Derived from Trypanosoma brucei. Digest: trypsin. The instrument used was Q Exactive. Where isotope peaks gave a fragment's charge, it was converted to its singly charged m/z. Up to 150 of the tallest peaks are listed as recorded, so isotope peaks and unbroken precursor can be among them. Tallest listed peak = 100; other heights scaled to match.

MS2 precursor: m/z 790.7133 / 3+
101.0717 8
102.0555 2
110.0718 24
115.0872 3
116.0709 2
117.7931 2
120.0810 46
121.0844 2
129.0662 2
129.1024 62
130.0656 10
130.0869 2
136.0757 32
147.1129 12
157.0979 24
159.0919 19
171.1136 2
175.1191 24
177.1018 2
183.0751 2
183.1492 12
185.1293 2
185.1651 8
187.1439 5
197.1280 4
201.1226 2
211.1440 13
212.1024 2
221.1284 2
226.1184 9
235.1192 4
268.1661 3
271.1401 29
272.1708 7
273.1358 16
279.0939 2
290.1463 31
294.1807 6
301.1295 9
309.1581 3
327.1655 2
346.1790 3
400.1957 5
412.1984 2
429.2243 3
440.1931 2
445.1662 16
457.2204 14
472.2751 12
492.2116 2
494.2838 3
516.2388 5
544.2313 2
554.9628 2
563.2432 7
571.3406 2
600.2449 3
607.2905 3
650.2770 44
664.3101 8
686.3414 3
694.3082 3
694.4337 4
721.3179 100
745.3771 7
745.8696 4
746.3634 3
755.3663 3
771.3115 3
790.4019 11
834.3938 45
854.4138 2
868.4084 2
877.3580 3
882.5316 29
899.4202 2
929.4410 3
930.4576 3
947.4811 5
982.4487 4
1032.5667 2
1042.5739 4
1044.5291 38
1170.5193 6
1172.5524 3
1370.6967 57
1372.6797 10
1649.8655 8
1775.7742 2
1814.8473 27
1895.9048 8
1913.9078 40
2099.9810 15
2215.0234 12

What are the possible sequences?
GVNWVC[Carbamidomethyl]FHPTQPLIASASDDR
How sure: 0.99

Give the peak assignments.
175.12 -> y1, 290.15 -> y2, 492.21 -> y4, 563.24 -> y5, 650.28 -> y6, 721.32 -> y7, 834.39 -> y8, 947.48 -> y9, 1044.53 -> y10, 1370.70 -> y13, 1814.85 -> y16, 1913.91 -> y17, 2099.98 -> y18, 157.10 -> b2, 271.14 -> b3, 457.22 -> b4, 930.46 -> y9-17, 745.38 -> y14-18^2+, 745.87 -> y14-17^2+, 899.42 -> y16-17^2+, 1895.90 -> y17-18, 440.19 -> b4-17, 982.45 -> b8-18, 129.10 -> a2, 429.22 -> a4, 183.15 -> int(PL-28), 185.13 -> int(IA), 211.14 -> int(PL), 226.12 -> int(QP), 235.12 -> int(HP), 273.14 -> int(NW-28), 301.13 -> int(NW), 309.16 -> int(PTQ-18), 327.17 -> int(PTQ), 400.20 -> int(VNW), 445.17 -> int(C[Carbamidomethyl]FH), 544.23 -> int(VC[Carbamidomethyl]FH), 101.07 -> imm. Q, 110.07 -> imm. H, 120.08 -> imm. F, 159.09 -> imm. W, 121.08 -> imm. F isotope

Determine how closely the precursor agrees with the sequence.
m/z calculated: 790.7147. Resulting error: -1.8 ppm.